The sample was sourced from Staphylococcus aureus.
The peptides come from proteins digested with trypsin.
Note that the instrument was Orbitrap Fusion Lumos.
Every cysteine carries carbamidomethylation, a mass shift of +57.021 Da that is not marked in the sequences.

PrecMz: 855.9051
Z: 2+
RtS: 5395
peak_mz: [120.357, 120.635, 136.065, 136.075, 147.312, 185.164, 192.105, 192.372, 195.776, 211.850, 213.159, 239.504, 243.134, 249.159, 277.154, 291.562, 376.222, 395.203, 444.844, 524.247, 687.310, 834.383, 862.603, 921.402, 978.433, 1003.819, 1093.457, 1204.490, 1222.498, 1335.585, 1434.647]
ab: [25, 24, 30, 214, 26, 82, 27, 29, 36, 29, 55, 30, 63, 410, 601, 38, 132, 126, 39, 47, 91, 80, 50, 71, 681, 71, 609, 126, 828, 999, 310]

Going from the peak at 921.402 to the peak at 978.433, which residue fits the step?
Measured gap 57.031 versus residue mass 57.021: a match to glycine (G).

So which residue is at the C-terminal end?
Arginine, written R.

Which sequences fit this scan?
YLVLEDGSFYEGYR (very strong)

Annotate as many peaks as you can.
136.075 = imm(Y); 185.164 = internal-LV-28; 213.159 = internal-LV; 243.134 = internal-LE; 249.159 = a2; 277.154 = b2; 376.222 = b3; 395.203 = y3; 524.247 = y4; 687.310 = y5; 834.383 = y6; 921.402 = y7; 978.433 = y8; 1093.457 = y9; 1204.490 = y10-18; 1222.498 = y10; 1335.585 = y11; 1434.647 = y12